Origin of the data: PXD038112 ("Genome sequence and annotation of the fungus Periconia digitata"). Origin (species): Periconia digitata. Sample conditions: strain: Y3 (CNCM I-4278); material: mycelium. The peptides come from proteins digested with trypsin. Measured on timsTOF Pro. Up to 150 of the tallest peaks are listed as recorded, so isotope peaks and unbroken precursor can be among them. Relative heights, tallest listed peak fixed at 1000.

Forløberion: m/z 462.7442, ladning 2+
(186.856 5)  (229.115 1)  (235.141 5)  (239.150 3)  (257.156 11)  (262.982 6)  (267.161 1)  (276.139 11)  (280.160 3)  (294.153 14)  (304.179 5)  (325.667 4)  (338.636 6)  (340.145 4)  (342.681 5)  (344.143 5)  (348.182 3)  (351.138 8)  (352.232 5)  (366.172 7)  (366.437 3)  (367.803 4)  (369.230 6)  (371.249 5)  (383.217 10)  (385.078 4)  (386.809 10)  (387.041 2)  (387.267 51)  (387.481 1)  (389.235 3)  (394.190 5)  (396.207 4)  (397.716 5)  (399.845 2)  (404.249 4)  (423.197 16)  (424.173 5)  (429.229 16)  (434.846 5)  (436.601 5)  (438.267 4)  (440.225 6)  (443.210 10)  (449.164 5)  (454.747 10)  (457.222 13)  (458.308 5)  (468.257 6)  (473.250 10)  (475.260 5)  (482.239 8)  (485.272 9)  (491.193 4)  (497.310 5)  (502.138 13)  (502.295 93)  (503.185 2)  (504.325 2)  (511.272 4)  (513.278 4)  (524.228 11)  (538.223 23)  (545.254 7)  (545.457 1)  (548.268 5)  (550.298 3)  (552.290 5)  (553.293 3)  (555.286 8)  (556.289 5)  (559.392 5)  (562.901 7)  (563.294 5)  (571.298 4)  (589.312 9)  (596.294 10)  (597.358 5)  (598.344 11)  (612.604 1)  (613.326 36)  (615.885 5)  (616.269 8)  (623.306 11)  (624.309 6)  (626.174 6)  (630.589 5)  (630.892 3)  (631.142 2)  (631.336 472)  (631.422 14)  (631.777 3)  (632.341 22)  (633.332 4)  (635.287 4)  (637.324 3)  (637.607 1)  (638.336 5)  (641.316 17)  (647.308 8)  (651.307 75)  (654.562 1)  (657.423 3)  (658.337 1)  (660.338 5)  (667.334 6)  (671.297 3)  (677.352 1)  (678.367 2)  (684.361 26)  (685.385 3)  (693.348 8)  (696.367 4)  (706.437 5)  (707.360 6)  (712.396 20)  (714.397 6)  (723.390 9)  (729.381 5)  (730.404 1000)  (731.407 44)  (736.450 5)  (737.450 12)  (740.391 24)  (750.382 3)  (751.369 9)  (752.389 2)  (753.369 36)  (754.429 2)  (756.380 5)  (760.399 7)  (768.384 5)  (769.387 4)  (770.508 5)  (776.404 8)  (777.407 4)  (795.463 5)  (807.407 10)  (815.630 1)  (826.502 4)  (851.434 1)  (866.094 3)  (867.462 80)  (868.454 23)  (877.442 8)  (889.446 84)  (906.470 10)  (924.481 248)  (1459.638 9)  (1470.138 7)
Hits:
1. GHVEDLVR: confident
Modifications: none
Monoisotopic mass: 923.4825 Da
Backbone bonds with an ion: 7 of 7
Source protein: Proteasome subunit beta type (PDIGIT_LOCUS14953, A0A9W4URM3)
Position in protein: 220-227
Protein's organism: Periconia digitata
Residues the ladder does not order: none
Identified fragments:
229.115  int(VE)
257.156  y(2)-17
276.139  b(3)-18
294.153  b(3)
344.143  int(VED)
366.172  int(HVE)
387.267  y(3)
423.197  b(4)
485.272  y(4)-17
502.295  y(4)
538.223  b(5)
613.326  y(5)-18
623.306  a(6)
624.309  a(6) isotope
631.336  y(5)
632.341  y(5) isotope
651.307  b(6)
712.396  y(6)-18
730.404  y(6)
731.407  y(6) isotope
750.382  b(7)
867.462  y(7)
924.481  precursor